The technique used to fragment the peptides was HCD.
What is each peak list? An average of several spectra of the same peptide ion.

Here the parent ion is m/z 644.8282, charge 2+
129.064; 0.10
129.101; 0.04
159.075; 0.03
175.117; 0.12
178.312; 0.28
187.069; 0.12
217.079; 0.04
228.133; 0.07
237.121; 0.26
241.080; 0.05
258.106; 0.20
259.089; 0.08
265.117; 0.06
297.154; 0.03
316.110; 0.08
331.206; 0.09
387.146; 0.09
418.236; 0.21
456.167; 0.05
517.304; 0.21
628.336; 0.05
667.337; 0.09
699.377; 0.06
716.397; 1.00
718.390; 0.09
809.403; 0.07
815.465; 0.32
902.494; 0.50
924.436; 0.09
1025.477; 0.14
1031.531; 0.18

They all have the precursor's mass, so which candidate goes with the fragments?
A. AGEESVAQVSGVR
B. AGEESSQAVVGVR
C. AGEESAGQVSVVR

Choose A, AGEESVAQVSGVR.

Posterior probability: 99%
Peaks accounted for: b2 (129.064); internal GE-CO (159.075); y1 (175.117); internal GE (187.069); internal ES (217.079); internal QV (228.133); internal EE-H2O (241.080); b3 (258.106); internal EE (259.089); internal GEE (316.110); y3 (331.206); b4 (387.146); y4 (418.236); b5-H2O (456.167); y5 (517.304); y6-NH3 (628.336); y7-NH3 (699.377); y7 (716.397); y8 (815.465); y9 (902.494); y10 (1031.531)